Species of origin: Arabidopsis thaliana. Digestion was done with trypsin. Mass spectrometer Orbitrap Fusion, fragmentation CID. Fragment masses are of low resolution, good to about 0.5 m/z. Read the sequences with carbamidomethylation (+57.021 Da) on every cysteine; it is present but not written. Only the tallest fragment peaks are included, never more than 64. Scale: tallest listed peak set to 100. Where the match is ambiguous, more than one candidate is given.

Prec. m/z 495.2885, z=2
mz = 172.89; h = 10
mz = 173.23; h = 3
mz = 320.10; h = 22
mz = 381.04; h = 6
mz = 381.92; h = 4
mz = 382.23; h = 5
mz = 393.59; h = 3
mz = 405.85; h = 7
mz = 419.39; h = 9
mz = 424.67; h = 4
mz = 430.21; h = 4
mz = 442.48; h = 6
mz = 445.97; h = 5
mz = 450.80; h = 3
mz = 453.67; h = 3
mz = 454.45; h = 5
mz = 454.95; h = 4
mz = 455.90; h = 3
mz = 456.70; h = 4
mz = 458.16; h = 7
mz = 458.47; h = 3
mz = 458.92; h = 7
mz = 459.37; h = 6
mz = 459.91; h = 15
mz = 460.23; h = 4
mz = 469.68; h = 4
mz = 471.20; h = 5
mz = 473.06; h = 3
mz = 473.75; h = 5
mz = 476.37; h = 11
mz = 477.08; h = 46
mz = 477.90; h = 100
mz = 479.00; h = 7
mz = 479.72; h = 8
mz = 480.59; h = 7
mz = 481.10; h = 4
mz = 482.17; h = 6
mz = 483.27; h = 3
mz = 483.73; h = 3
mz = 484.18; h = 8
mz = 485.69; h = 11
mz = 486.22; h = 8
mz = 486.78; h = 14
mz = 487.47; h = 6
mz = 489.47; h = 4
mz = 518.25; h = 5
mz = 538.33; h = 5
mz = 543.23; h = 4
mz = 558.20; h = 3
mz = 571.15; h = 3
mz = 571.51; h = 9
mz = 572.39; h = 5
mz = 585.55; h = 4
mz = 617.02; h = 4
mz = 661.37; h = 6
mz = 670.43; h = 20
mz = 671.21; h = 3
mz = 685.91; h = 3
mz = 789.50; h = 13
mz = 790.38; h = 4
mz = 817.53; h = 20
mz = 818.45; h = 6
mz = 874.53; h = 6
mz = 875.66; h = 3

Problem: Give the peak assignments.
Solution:
ion	m/z
y3	320.10
y4	419.39
y6	661.37
y7	789.50
b4	458.16
b5	571.51
b6	670.43
b7	817.53
b8	874.53
y2 or a2	172.89
precursor-18^2	486.22
y7+i	790.38
b7+i	818.45
b8+i	875.66

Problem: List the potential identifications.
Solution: SLKELVFGP
ID confidence: almost certain, 99%

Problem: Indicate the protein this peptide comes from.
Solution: Maltose excess protein 1, chloroplastic (MEX1, Q9LF50), residues 407 to 415; the same sequence is also encoded elsewhere (other genes: 4).

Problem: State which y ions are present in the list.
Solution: y3, y4, y6 and y7.